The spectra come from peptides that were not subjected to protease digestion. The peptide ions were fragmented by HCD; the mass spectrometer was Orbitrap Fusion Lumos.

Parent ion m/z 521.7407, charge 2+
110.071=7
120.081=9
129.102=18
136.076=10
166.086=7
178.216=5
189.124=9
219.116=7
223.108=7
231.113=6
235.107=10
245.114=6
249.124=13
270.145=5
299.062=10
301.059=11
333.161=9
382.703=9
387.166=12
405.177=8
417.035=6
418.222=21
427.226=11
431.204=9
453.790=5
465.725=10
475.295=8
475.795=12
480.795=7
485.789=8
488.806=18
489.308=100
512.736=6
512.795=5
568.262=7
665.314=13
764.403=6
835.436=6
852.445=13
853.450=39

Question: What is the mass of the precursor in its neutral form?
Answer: Neutral mass = 2 × (m/z − 1.00728) = 1041.467 Da.

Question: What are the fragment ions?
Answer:
- 110.071: immonium H
- 120.081: immonium F
- 166.086: y1
- 223.108: y2
- 249.124: a2
- 333.161: y6^2
- 431.204: y4
- 512.736: p-H2O^2
- 568.262: y5
- 665.314: y6

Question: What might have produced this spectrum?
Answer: EFTPHHAGF
Reliability: 99%
Other possibilities: none found

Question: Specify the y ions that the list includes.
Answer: y1, y2, y4, y5 and y6.

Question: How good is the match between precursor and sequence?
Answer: The calculated m/z equals 521.7407; accordingly, the error equals 0.0 ppm.